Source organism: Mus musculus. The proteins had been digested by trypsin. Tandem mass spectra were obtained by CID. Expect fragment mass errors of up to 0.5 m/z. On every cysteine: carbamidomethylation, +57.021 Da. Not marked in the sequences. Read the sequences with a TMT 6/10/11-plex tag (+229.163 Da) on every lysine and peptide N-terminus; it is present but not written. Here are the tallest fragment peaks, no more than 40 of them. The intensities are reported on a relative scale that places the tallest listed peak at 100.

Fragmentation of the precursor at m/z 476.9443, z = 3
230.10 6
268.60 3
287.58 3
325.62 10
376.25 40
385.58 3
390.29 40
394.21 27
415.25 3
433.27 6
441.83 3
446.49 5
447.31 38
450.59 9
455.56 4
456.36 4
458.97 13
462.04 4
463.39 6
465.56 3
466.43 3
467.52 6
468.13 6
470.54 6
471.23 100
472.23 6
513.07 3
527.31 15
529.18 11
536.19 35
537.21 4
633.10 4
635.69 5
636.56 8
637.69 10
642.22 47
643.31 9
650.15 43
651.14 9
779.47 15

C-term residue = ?
Lysine, i.e. K.

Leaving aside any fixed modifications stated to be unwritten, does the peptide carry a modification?
Nope.

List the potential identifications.
WLLHNCK
Assignment confidence: firm, 99%

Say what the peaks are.
mz,ion
268.60,y2 2+
325.62,y3 2+
376.25,y1
390.29,b4 2+
394.21,y4 2+
447.31,b5 2+
450.59,y5 2+
471.23,p-H2O 3+
527.31,b6 2+
529.18,b2
536.19,y2
537.21,y2 isotope
642.22,b3
643.31,b3 isotope
650.15,y3
651.14,y3 isotope
779.47,b4

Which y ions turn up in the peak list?
y1, y2, y3, y4 and y5.

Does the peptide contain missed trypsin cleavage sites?
Zero.

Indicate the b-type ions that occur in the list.
b2, b3, b4, b5 and b6.